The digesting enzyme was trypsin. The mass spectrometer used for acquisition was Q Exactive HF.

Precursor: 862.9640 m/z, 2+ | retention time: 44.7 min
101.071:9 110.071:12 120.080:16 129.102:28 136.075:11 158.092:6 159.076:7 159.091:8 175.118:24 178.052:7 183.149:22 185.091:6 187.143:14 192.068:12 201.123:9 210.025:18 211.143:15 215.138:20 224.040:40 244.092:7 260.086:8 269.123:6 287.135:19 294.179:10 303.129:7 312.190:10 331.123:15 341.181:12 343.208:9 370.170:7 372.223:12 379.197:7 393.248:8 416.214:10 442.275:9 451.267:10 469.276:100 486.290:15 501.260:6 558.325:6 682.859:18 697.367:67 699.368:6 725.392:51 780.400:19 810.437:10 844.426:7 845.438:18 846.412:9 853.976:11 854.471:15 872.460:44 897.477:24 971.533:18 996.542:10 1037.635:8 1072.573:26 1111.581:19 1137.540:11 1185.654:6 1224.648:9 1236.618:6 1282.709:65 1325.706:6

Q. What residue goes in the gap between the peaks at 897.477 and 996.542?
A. Between the peaks lies a gap of 99.065, matching valine (V), for which the residue mass is 99.068.

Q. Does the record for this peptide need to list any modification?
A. No.

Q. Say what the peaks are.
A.
101.071 → Imm-Q
129.102 → y1-H2O
187.143 → a2
201.123 → y2-NH3
215.138 → b2
269.123 → internal TGQ-H2O
287.135 → internal TGQ
372.223 → y4
469.276 → y5
501.260 → b5
697.367 → y7
810.437 → b8-H2O
853.976 → precursor-H2O++
854.471 → precursor-H2O++ isotope
897.477 → y9
996.542 → y10
1111.581 → y11
1224.648 → y12
1325.706 → y13

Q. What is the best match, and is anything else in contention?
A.
- ITGQTLDVSIPMPPGAK | 0.99